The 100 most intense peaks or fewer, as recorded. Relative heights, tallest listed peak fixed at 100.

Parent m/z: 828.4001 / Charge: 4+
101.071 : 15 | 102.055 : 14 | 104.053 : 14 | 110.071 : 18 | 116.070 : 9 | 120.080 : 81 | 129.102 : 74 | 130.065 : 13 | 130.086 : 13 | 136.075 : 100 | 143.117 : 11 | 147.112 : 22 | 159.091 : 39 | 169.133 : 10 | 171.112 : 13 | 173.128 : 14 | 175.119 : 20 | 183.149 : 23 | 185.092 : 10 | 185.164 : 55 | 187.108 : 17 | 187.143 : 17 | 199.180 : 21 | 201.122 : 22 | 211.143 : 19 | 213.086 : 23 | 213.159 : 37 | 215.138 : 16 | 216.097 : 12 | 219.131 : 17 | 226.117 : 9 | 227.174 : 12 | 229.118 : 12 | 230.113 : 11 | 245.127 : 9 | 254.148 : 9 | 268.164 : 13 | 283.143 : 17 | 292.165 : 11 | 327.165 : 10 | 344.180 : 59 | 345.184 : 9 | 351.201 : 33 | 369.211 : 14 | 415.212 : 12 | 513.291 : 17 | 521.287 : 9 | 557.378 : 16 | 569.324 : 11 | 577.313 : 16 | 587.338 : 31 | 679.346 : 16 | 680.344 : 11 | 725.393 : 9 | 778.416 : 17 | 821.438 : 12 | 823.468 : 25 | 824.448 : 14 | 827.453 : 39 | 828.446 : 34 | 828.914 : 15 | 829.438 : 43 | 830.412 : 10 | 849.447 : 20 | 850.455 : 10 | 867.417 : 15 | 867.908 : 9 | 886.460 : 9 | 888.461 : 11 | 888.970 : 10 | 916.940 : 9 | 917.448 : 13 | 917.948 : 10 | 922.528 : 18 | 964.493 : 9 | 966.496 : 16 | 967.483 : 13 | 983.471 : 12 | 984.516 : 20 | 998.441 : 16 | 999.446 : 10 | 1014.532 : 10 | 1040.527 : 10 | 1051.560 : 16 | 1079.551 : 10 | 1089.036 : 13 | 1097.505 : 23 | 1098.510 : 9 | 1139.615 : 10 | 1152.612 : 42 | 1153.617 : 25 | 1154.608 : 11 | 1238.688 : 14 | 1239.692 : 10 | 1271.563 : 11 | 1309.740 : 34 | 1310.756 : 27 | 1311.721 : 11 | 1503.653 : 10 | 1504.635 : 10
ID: VDAQNHWFVYNEPMSVQSVTQAVSNLAM[Oxidation]K as its M+1 isotope
Posterior probability: 0.85
Formula: C145H221N39O46S2; Matched intensity: 29%; Bonds covered: 7 of 28; From protein: Proteasome subunit alpha type (A0A3Q8QFZ6); Position in protein: 94-122; Measured neutral mass: 3309.571 Da (M+1 peak); Order not fixed by the main ion series: V1-F8, Y10-E12, P13-Q21, S24-M28
Peak labels: y1 +K (147.112); y6 (679.346); y7 +V (778.416); y8 +A (849.447); b8 (998.441); b9 +V (1097.505); b12 +YNE (1503.653); y1-H2O (129.102); y1-NH3 (130.086); a2 (187.108); imm(Q) (101.071); imm(E) (102.055); imm(M) (104.053); imm(H) (110.071); imm(F) (120.080); imm(Y) (136.075); imm(W) (159.091); y6 isotope (680.344); y8 isotope (850.455); b8 isotope (999.446); b9 isotope (1098.510)

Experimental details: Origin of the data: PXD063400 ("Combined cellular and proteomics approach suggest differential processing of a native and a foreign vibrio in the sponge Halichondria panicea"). Sample: Halichondria panicea. Proteins were proteolysed with trypsin. The instrument was Q Exactive Plus, and the fragmentation method was HCD.